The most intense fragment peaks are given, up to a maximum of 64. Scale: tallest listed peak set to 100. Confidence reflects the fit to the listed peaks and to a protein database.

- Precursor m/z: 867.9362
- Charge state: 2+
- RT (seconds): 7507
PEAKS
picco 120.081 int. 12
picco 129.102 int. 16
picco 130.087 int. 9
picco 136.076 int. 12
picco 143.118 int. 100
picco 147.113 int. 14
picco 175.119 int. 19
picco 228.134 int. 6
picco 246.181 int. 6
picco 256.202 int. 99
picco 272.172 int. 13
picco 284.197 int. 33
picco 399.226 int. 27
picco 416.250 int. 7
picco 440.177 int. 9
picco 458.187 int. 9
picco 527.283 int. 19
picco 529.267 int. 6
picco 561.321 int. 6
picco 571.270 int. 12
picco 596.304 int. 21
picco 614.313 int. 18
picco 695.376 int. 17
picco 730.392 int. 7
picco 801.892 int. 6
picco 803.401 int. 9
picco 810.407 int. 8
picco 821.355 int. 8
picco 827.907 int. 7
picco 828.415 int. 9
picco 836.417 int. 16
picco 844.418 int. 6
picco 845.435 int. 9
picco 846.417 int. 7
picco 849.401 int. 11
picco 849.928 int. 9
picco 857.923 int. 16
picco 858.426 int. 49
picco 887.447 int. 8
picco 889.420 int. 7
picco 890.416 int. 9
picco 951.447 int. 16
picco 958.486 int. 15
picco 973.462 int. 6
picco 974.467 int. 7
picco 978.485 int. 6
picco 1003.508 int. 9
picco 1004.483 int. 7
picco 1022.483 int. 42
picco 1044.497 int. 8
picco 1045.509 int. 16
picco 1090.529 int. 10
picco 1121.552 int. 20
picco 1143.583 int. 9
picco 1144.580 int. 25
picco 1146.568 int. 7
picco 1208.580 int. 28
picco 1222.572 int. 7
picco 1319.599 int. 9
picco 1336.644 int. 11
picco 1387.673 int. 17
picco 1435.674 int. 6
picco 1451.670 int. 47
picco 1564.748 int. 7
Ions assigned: 147.11 = y1, 246.18 = y2, 561.32 = y5, 836.42 = y7, 951.45 = y8, 1022.48 = y9, 1121.55 = y10, 1208.58 = y11, 1336.64 = y12, 1451.67 = y13, 1564.75 = y14, 284.20 = b2, 399.23 = b3, 527.28 = b4, 614.31 = b5, 129.10 = y1-H2O, 130.09 = y1-NH3, 887.45 = y8-CH4SO, 958.49 = y9-CH4SO, 1004.48 = y9-H2O, 1144.58 = y11-CH4SO, 1387.67 = y13-CH4SO, 596.30 = b5-H2O, 695.38 = b6-H2O, 143.12 = a1, 256.20 = a2
Best candidate: (+57.02)-ILDQSVADM(+15.99)QSDLVK
Assignment confidence: 0.80
Other possibilities: none in contention

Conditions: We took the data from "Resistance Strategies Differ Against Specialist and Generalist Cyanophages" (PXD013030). The sample: organism: Synechococcus; treatment: cyanophage infection. Protease used: trypsin. Instrument: Q Exactive (fragmentation by HCD).